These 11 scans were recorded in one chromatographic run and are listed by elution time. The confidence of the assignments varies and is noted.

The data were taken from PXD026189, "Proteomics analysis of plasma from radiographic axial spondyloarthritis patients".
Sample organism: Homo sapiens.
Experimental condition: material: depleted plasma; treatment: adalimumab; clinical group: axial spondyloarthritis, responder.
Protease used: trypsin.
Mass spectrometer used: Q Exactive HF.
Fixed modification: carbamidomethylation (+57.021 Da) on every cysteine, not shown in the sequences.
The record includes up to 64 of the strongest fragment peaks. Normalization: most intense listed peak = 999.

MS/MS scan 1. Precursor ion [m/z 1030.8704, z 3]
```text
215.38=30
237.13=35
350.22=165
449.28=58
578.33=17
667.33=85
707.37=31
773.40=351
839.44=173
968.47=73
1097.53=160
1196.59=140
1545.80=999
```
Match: none found

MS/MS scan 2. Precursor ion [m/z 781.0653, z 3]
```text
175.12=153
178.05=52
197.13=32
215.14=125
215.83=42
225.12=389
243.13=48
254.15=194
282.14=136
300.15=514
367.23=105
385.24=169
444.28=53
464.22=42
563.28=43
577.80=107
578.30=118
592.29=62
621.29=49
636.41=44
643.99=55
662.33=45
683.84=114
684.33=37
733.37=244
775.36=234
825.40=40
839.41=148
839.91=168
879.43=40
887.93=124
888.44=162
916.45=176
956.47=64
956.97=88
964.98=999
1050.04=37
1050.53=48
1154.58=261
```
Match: Q[Deamidated]LGLPGPPDVPDHAAYHPFRR
Match probability: 0.40
Also possible: none of these (0.60)
Interpreted peaks:
```text
175.12=153 [y(1)]
178.05=52 [unassigned]
197.13=32 [VP internal]
215.14=125 [a(2)]
215.83=42 [unassigned]
225.12=389 [b(2)-H2O]
243.13=48 [b(2)]
254.15=194 [unassigned]
282.14=136 [b(3)-H2O]
300.15=514 [b(3)]
367.23=105 [unassigned]
385.24=169 [unassigned]
444.28=53 [unassigned]
464.22=42 [PGPPD internal]
563.28=43 [unassigned]
577.80=107 [y(9)++]
578.30=118 [y(9)++ 13C]
592.29=62 [unassigned]
621.29=49 [PPDVPD internal]
636.41=44 [unassigned]
643.99=55 [unassigned]
662.33=45 [unassigned]
683.84=114 [y(11)++]
684.33=37 [unassigned]
733.37=244 [y(12)++]
775.36=234 [unassigned]
825.40=40 [unassigned]
839.41=148 [y(14)++]
839.91=168 [y(14)++ 13C]
879.43=40 [y(15)-NH3++]
887.93=124 [y(15)++]
888.44=162 [y(15)++ 13C]
916.45=176 [y(16)++]
956.47=64 [y(17)-NH3++]
956.97=88 [y(17)-NH3++ 13C]
964.98=999 [y(17)++]
1050.04=37 [unassigned]
1050.53=48 [unassigned]
1154.58=261 [y(9)]
```

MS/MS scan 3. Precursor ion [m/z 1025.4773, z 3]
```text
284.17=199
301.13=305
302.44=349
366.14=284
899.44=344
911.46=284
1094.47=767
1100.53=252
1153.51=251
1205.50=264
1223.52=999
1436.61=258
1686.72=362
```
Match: YHM[Oxidation]KADSVVDLLSYNVQ[Deamidated]GSGETTYDHK
Match probability: 0.50
Also possible: none of these (0.50)
Interpreted peaks:
```text
284.17=199 [y(2)]
301.13=305 [b(2)]
302.44=349 [unassigned]
366.14=284 [unassigned]
899.44=344 [unassigned]
911.46=284 [unassigned]
1094.47=767 [y(10)]
1100.53=252 [unassigned]
1153.51=251 [unassigned]
1205.50=264 [y(11)-H2O]
1223.52=999 [y(11)]
1436.61=258 [y(13)]
1686.72=362 [y(15)]
```

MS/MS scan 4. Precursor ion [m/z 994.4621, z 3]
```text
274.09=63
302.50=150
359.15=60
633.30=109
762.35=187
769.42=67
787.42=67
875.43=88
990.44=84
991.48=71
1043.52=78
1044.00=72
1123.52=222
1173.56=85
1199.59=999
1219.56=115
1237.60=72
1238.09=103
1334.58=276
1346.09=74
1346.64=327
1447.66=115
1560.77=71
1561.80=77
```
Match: TSTSEEVCSFYLKIDTQDIEASHYR as its M+2 isotope
Match probability: 0.90
PTMs: only the fixed ones | Molecular formula: C128H195N33O47S
Interpreted peaks:
```text
274.09=63 [unassigned]
302.50=150 [unassigned]
359.15=60 [b(4)-H2O]
633.30=109 [y(5)]
762.35=187 [y(6)]
769.42=67 [unassigned]
787.42=67 [unassigned]
875.43=88 [y(7)]
990.44=84 [y(8)]
991.48=71 [y(16)-NH3++]
1043.52=78 [y(17)++]
1044.00=72 [unassigned]
1123.52=222 [y(18)++]
1173.56=85 [unassigned]
1199.59=999 [unassigned]
1219.56=115 [y(10)]
1237.60=72 [y(20)++]
1238.09=103 [unassigned]
1334.58=276 [y(11)]
1346.09=74 [unassigned]
1346.64=327 [unassigned]
1447.66=115 [y(12)]
1560.77=71 [unassigned]
1561.80=77 [unassigned]
```

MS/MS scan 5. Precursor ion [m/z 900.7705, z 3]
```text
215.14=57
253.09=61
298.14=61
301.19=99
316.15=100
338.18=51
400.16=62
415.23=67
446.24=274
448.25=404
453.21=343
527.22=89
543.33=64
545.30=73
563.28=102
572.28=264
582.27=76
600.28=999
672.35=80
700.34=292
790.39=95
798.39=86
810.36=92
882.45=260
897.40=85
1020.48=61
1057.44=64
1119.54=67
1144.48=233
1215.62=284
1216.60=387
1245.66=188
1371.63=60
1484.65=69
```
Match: EKFSDASYQ[Deamidated]SINIPVTQ[Deamidated]NMVPSSR
Match probability: 0.55
Also possible: EKFSDASYQSINIPVTQ[Deamidated]NMVPSSR as its M+1 isotope (0.15); EKFSDASYQ[Deamidated]SINIPVTQNMVPSSR as its M+1 isotope (0.05); none of these (0.25)
Interpreted peaks, taking the likeliest candidate:
```text
215.14=57 [unassigned]
253.09=61 [unassigned]
298.14=61 [unassigned]
301.19=99 [unassigned]
316.15=100 [unassigned]
338.18=51 [unassigned]
400.16=62 [unassigned]
415.23=67 [unassigned]
446.24=274 [y(4)]
448.25=404 [unassigned]
453.21=343 [unassigned]
527.22=89 [unassigned]
543.33=64 [unassigned]
545.30=73 [y(5)]
563.28=102 [unassigned]
572.28=264 [unassigned]
582.27=76 [unassigned]
600.28=999 [unassigned]
672.35=80 [unassigned]
700.34=292 [unassigned]
790.39=95 [y(7)]
798.39=86 [unassigned]
810.36=92 [unassigned]
882.45=260 [unassigned]
897.40=85 [unassigned]
1020.48=61 [y(9)]
1057.44=64 [b(9)]
1119.54=67 [y(10)]
1144.48=233 [b(10)]
1215.62=284 [unassigned]
1216.60=387 [y(11)]
1245.66=188 [unassigned]
1371.63=60 [b(12)]
1484.65=69 [unassigned]
```

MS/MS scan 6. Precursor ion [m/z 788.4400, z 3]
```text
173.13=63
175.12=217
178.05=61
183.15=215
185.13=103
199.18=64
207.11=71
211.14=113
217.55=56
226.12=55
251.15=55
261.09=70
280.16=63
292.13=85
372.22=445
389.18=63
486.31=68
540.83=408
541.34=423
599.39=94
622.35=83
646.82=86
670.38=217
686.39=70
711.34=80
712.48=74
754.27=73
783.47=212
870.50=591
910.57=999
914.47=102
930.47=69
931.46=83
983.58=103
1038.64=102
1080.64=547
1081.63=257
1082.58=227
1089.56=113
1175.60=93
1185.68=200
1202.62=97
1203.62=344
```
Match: AIMEKLEM[Oxidation]SKFQPTLLTLPR as its M+1 isotope
Match probability: 0.80
Also possible: AIM[Oxidation]EKLEMSKFQPTLLTLPR as its M+1 isotope (0.10)
Interpreted peaks, taking the likeliest candidate:
```text
173.13=63 [unassigned]
175.12=217 [y(1)]
178.05=61 [unassigned]
183.15=215 [unassigned]
185.13=103 [b(2)]
199.18=64 [unassigned]
207.11=71 [unassigned]
211.14=113 [unassigned]
217.55=56 [unassigned]
226.12=55 [unassigned]
251.15=55 [unassigned]
261.09=70 [unassigned]
280.16=63 [unassigned]
292.13=85 [unassigned]
372.22=445 [unassigned]
389.18=63 [MEK internal]
486.31=68 [y(4)]
540.83=408 [unassigned]
541.34=423 [unassigned]
599.39=94 [y(5)]
622.35=83 [unassigned]
646.82=86 [unassigned]
670.38=217 [unassigned]
686.39=70 [b(6)]
711.34=80 [unassigned]
712.48=74 [y(6)]
754.27=73 [unassigned]
783.47=212 [unassigned]
870.50=591 [unassigned]
910.57=999 [y(8)]
914.47=102 [unassigned]
930.47=69 [unassigned]
931.46=83 [unassigned]
983.58=103 [unassigned]
1038.64=102 [y(9)]
1080.64=547 [unassigned]
1081.63=257 [unassigned]
1082.58=227 [unassigned]
1089.56=113 [unassigned]
1175.60=93 [unassigned]
1185.68=200 [y(10)]
1202.62=97 [unassigned]
1203.62=344 [unassigned]
```

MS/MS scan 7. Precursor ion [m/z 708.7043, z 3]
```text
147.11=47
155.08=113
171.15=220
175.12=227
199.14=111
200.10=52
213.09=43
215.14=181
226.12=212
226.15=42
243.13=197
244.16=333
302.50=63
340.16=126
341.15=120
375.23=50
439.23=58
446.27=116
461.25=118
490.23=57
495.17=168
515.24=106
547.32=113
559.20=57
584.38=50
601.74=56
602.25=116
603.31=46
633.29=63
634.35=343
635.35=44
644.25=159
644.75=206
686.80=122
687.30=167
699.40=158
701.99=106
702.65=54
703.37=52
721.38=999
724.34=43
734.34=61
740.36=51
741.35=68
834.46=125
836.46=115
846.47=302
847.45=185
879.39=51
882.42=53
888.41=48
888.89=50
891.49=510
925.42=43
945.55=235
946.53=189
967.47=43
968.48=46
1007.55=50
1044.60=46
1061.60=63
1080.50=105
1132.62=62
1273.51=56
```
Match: VVNN[Deamidated]SPQPQ[Deamidated]NVVFDVQIPK
Match probability: 0.20
Also possible: VVNN[Deamidated]SPQ[Deamidated]PQNVVFDVQIPK (0.20); VVNN[Deamidated]SPQPQN[Deamidated]VVFDVQIPK (0.15); VVN[Deamidated]NSPQPQ[Deamidated]NVVFDVQIPK (0.15); none of these (0.30)
Interpreted peaks, taking the likeliest candidate:
```text
147.11=47 [y(1)]
155.08=113 [unassigned]
171.15=220 [a(2)]
175.12=227 [unassigned]
199.14=111 [b(2)]
200.10=52 [unassigned]
213.09=43 [unassigned]
215.14=181 [unassigned]
226.12=212 [unassigned]
226.15=42 [y(2)-H2O]
243.13=197 [unassigned]
244.16=333 [y(2)]
302.50=63 [unassigned]
340.16=126 [unassigned]
341.15=120 [PQ[Deamidated]N internal]
375.23=50 [unassigned]
439.23=58 [unassigned]
446.27=116 [unassigned]
461.25=118 [unassigned]
490.23=57 [FDVQ internal]
495.17=168 [unassigned]
515.24=106 [b(5)]
547.32=113 [unassigned]
559.20=57 [unassigned]
584.38=50 [y(5)]
601.74=56 [unassigned]
602.25=116 [unassigned]
603.31=46 [unassigned]
633.29=63 [unassigned]
634.35=343 [unassigned]
635.35=44 [y(11)-H2O++]
644.25=159 [unassigned]
644.75=206 [unassigned]
686.80=122 [unassigned]
687.30=167 [unassigned]
699.40=158 [y(6)]
701.99=106 [unassigned]
702.65=54 [unassigned]
703.37=52 [unassigned]
721.38=999 [unassigned]
724.34=43 [unassigned]
734.34=61 [unassigned]
740.36=51 [b(7)]
741.35=68 [unassigned]
834.46=125 [unassigned]
836.46=115 [unassigned]
846.47=302 [y(7)]
847.45=185 [unassigned]
879.39=51 [unassigned]
882.42=53 [unassigned]
888.41=48 [unassigned]
888.89=50 [unassigned]
891.49=510 [unassigned]
925.42=43 [unassigned]
945.55=235 [y(8)]
946.53=189 [unassigned]
967.47=43 [unassigned]
968.48=46 [unassigned]
1007.55=50 [unassigned]
1044.60=46 [y(9)]
1061.60=63 [unassigned]
1080.50=105 [b(10)]
1132.62=62 [unassigned]
1273.51=56 [unassigned]
```

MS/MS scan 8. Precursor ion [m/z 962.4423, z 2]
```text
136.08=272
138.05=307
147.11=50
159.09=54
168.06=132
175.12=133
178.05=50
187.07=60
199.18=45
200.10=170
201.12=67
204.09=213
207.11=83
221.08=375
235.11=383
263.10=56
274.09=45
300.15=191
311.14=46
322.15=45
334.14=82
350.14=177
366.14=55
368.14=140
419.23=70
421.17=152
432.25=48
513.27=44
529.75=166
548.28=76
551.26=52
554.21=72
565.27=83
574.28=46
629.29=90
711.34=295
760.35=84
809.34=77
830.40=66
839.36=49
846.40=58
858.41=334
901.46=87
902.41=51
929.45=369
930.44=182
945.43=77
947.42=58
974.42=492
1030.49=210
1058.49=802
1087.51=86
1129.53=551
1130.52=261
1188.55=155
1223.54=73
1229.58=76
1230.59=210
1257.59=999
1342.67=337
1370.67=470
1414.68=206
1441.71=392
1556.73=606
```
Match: VREYYFAEAQIADFSD
Match probability: 0.99
PTMs: none | Molecular formula: C88H122N20O29 | Cleavage: one end was not made by the enzyme
Interpreted peaks:
```text
136.08=272 [immonium Y]
138.05=307 [unassigned]
147.11=50 [unassigned]
159.09=54 [unassigned]
168.06=132 [unassigned]
175.12=133 [unassigned]
178.05=50 [unassigned]
187.07=60 [AD internal]
199.18=45 [unassigned]
200.10=170 [AQ internal]
201.12=67 [unassigned]
204.09=213 [unassigned]
207.11=83 [FS-CO internal]
221.08=375 [y(2)]
235.11=383 [FS internal]
263.10=56 [DF internal]
274.09=45 [unassigned]
300.15=191 [IAD internal]
311.14=46 [YF internal]
322.15=45 [unassigned]
334.14=82 [ADF internal]
350.14=177 [y(3)-H2O]
366.14=55 [unassigned]
368.14=140 [y(3)]
419.23=70 [unassigned]
421.17=152 [ADFS internal]
432.25=48 [unassigned]
513.27=44 [unassigned]
529.75=166 [b(8)++]
548.28=76 [b(4)]
551.26=52 [unassigned]
554.21=72 [y(5)]
565.27=83 [b(9)++]
574.28=46 [unassigned]
629.29=90 [b(10)++]
711.34=295 [b(5)]
760.35=84 [unassigned]
809.34=77 [unassigned]
830.40=66 [unassigned]
839.36=49 [unassigned]
846.40=58 [unassigned]
858.41=334 [b(6)]
901.46=87 [a(7)]
902.41=51 [unassigned]
929.45=369 [b(7)]
930.44=182 [unassigned]
945.43=77 [unassigned]
947.42=58 [unassigned]
974.42=492 [unassigned]
1030.49=210 [unassigned]
1058.49=802 [b(8)]
1087.51=86 [unassigned]
1129.53=551 [b(9)]
1130.52=261 [unassigned]
1188.55=155 [unassigned]
1223.54=73 [unassigned]
1229.58=76 [unassigned]
1230.59=210 [unassigned]
1257.59=999 [b(10)]
1342.67=337 [a(11)]
1370.67=470 [b(11)]
1414.68=206 [unassigned]
1441.71=392 [b(12)]
1556.73=606 [b(13)]
```

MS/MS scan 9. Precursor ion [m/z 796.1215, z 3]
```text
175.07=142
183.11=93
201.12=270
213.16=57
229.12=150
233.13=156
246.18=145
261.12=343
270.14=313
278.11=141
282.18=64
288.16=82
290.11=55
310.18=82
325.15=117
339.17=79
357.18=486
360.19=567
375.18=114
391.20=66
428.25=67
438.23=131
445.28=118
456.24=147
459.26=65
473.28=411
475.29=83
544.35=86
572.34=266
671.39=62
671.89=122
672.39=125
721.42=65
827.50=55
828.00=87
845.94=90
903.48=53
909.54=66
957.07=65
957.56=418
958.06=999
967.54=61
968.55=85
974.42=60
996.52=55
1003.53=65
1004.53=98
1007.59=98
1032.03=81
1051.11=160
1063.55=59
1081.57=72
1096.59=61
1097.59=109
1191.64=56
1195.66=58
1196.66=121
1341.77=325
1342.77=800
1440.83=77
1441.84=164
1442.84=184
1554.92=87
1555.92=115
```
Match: SSLSVPYVIVPLKTGLQ[Deamidated]EVEVK
Match probability: 0.80
Also possible: none of these (0.20)
Interpreted peaks:
```text
175.07=142 [b(2)]
183.11=93 [unassigned]
201.12=270 [unassigned]
213.16=57 [unassigned]
229.12=150 [unassigned]
233.13=156 [unassigned]
246.18=145 [y(2)]
261.12=343 [unassigned]
270.14=313 [b(3)-H2O]
278.11=141 [unassigned]
282.18=64 [unassigned]
288.16=82 [b(3)]
290.11=55 [unassigned]
310.18=82 [unassigned]
325.15=117 [unassigned]
339.17=79 [unassigned]
357.18=486 [b(4)-H2O]
360.19=567 [VPY internal]
375.18=114 [b(4)]
391.20=66 [unassigned]
428.25=67 [unassigned]
438.23=131 [unassigned]
445.28=118 [unassigned]
456.24=147 [b(5)-H2O]
459.26=65 [VPYV internal]
473.28=411 [PYVI internal]
475.29=83 [YVIV internal]
544.35=86 [unassigned]
572.34=266 [PYVIV internal]
671.39=62 [y(12)++]
671.89=122 [unassigned]
672.39=125 [unassigned]
721.42=65 [unassigned]
827.50=55 [unassigned]
828.00=87 [b(16)++]
845.94=90 [unassigned]
903.48=53 [unassigned]
909.54=66 [unassigned]
957.07=65 [y(17)++]
957.56=418 [unassigned]
958.06=999 [unassigned]
967.54=61 [unassigned]
968.55=85 [unassigned]
974.42=60 [unassigned]
996.52=55 [unassigned]
1003.53=65 [y(9)]
1004.53=98 [unassigned]
1007.59=98 [unassigned]
1032.03=81 [unassigned]
1051.11=160 [unassigned]
1063.55=59 [unassigned]
1081.57=72 [unassigned]
1096.59=61 [unassigned]
1097.59=109 [unassigned]
1191.64=56 [unassigned]
1195.66=58 [unassigned]
1196.66=121 [unassigned]
1341.77=325 [y(12)]
1342.77=800 [unassigned]
1440.83=77 [y(13)]
1441.84=164 [unassigned]
1442.84=184 [unassigned]
1554.92=87 [unassigned]
1555.92=115 [unassigned]
```

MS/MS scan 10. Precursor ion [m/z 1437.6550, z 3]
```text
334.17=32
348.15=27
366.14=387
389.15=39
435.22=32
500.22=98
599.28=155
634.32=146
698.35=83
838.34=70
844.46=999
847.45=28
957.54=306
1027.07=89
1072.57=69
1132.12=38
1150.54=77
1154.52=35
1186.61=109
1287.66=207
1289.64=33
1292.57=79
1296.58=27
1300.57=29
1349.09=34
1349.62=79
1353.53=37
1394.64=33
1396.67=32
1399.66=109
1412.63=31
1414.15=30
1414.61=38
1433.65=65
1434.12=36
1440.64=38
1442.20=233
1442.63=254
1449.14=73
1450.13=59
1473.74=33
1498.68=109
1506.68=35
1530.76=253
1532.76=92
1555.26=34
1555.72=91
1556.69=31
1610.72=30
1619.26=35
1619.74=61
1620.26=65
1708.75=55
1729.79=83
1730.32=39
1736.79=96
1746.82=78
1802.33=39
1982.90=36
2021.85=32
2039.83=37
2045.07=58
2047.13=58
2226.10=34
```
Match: no reliable match

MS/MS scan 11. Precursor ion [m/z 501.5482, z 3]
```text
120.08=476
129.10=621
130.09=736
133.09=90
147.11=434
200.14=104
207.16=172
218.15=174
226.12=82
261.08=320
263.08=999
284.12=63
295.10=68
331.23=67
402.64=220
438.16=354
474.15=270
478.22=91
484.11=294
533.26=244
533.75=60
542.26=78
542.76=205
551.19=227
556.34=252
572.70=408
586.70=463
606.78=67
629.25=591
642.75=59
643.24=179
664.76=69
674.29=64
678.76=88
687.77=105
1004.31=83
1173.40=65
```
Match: MGDM[Dioxidation]DCSSQKIAK
Match probability: 0.25
Also possible: M[Dioxidation]GDMDCSSQKIAK (0.10); none of these (0.65)
Interpreted peaks, taking the likeliest candidate:
```text
120.08=476 [unassigned]
129.10=621 [y(1)-H2O]
130.09=736 [y(1)-NH3]
133.09=90 [unassigned]
147.11=434 [y(1)]
200.14=104 [y(2)-H2O]
207.16=172 [unassigned]
218.15=174 [y(2)]
226.12=82 [unassigned]
261.08=320 [unassigned]
263.08=999 [unassigned]
284.12=63 [unassigned]
295.10=68 [unassigned]
331.23=67 [y(3)]
402.64=220 [unassigned]
438.16=354 [unassigned]
474.15=270 [unassigned]
478.22=91 [unassigned]
484.11=294 [unassigned]
533.26=244 [unassigned]
533.75=60 [unassigned]
542.26=78 [unassigned]
542.76=205 [unassigned]
551.19=227 [unassigned]
556.34=252 [unassigned]
572.70=408 [unassigned]
586.70=463 [b(10)++]
606.78=67 [unassigned]
629.25=591 [unassigned]
642.75=59 [unassigned]
643.24=179 [b(11)++]
664.76=69 [unassigned]
674.29=64 [unassigned]
678.76=88 [b(12)++]
687.77=105 [unassigned]
1004.31=83 [unassigned]
1173.40=65 [unassigned]
```